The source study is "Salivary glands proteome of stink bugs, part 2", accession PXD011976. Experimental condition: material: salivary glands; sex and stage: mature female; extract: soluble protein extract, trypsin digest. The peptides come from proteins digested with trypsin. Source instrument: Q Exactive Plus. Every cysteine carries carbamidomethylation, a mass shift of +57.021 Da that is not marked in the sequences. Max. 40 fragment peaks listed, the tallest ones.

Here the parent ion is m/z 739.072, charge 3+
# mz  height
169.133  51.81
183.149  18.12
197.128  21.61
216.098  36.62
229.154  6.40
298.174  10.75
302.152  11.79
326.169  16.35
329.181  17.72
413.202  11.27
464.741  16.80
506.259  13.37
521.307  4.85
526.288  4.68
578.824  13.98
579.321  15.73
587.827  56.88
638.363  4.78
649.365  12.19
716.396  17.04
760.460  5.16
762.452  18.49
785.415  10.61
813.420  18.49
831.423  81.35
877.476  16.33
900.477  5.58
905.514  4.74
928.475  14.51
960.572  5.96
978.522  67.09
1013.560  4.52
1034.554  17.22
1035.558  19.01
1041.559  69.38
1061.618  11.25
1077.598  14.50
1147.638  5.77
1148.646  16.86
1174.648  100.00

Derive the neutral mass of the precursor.
By the relation M = (m/z − 1.00728) × 3, M is 2214.194 Da.

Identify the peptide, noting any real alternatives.
KTFEPLDPIPVTDIQNFLK (0.99)

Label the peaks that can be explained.
169.133 is int PV-CO, 197.128 is int PV, 298.174 is int PVT, 326.169 is int PLD, 413.202 is int PVTD, 464.741 is b8^2+, 506.259 is b4, 521.307 is y4, 526.288 is int PVTDI, 578.824 is y10-H2O^2+, 587.827 is y10^2+, 649.365 is y5, 716.396 is b6, 762.452 is y6, 813.420 is b7-H2O, 831.423 is b7, 877.476 is y7, 900.477 is a8, 928.475 is b8, 978.522 is y8, 1013.560 is a9, 1041.559 is b9, 1077.598 is y9, 1174.648 is y10
Likely interfering peptide: TNIIENLVLGYAR (2+), giving 216.098 is b2, 329.181 is b3, 579.321 is y5, 905.514 is y8, 1034.554 is y9, 1147.638 is y10